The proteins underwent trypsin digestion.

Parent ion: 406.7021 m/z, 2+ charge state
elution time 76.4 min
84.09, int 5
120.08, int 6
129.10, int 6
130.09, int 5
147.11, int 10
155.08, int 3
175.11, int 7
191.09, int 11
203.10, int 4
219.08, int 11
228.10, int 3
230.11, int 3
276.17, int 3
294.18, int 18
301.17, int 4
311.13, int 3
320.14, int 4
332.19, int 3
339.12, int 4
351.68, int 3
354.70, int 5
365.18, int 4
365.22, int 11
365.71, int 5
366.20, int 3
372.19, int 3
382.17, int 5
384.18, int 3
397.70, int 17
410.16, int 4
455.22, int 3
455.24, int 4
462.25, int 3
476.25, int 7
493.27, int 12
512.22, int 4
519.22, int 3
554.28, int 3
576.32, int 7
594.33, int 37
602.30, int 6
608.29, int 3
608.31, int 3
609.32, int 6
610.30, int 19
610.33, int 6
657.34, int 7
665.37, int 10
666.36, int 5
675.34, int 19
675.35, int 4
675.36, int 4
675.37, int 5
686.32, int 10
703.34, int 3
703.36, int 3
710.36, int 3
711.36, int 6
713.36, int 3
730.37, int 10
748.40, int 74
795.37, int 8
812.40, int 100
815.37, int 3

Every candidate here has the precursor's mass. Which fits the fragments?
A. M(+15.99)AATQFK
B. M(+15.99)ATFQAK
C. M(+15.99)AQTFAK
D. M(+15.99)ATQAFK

M(+15.99)ATQAFK, choice D. The b and y ion matches total 6 for A, 5 for B, 5 for C and 8 for D.

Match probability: 99%
Fragment ions:
  147.11 y1
  294.18 y2
  365.22 y3
  493.27 y4
  594.33 y5
  665.37 y6
  219.08 b2
  519.22 b5
  129.10 y1-H2O
  130.09 y1-NH3
  276.17 y2-H2O
  476.25 y4-NH3
  576.32 y5-H2O
  155.08 b2-CH4SO
  191.09 a2
  397.70 precursor-H2O(2+)
  812.40 precursor
  372.19 internal ATQA
  120.08 imm. F